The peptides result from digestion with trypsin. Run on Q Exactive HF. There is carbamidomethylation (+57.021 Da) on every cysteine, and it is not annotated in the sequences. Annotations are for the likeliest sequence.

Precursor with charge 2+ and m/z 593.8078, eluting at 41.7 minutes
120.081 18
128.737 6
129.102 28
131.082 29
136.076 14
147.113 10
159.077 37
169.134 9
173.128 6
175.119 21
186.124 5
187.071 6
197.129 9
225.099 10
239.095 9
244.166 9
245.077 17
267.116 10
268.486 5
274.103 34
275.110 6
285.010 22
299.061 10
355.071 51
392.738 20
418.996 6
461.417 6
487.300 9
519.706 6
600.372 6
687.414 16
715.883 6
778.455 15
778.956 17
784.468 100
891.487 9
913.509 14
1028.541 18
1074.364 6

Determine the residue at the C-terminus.
Arginine [R].

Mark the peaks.
a2 (131.08), b2 (159.08), y1 (175.12), internal-AD (187.07), internal-DE (245.08), b3 (274.10), y7(2+) (392.74), y4 (487.30), y6 (687.41), y7 (784.47), y8 (913.51), y9 (1028.54)

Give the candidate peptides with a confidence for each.
1. SADEPSLQLAR - very high

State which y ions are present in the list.
y1, y4, y6, y7, y8 and y9.